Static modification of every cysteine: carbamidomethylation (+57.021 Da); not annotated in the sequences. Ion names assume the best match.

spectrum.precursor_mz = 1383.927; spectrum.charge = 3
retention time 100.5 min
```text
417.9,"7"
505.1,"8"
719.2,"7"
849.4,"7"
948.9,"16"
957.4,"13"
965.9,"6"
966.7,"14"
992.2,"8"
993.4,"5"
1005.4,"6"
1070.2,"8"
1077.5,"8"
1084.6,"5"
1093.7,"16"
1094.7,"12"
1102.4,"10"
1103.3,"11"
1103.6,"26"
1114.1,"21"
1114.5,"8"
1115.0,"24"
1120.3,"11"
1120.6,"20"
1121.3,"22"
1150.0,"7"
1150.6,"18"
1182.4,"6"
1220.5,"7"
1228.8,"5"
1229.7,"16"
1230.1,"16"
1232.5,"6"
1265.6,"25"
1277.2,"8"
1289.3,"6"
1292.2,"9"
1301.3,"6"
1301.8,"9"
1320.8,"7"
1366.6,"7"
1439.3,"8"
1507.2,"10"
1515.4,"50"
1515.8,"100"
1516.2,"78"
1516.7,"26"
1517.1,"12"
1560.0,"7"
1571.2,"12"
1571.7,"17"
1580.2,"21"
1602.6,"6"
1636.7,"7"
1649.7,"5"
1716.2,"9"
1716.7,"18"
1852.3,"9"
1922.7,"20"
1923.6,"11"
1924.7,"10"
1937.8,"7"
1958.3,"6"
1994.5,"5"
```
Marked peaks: y29²⁺ (1515.8), y24²⁺ (1265.6), y21²⁺ (1115.0), y30²⁺ (1580.2), b9 (1120.6), b17 (1922.7), y22²⁺ (1150.6), y32²⁺ (1716.7), y10 (1093.7), y23²⁺ (1230.1), y10 iso1 (1094.7), b17 iso1 (1923.6), b9-H2O (1102.4), b4 (505.1), y36²⁺ (1937.8), b6 (719.2), y31²⁺ (1636.7), y13 (1320.8), b14-H2O (1602.6), y25²⁺ (1301.3)
Candidate: DCNDVDCLQPGDCAACAPYAGCN(deam)PFAGVKPSTVYTVAK (0.60); alternatively another sequence or form (0.40)

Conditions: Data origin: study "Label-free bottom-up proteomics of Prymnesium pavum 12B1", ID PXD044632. The specimen is from Prymnesium parvum. The sample: strain: 12B1; material: lyophilized cell pellet; extract: tryptic peptides (urea/SDS lysate). Enzymatic digestion was performed using trypsin. Mass spectrometer: Orbitrap Fusion. Fragmentation method: CID. Fragments were measured at unit resolution, so match them within 0.5 m/z.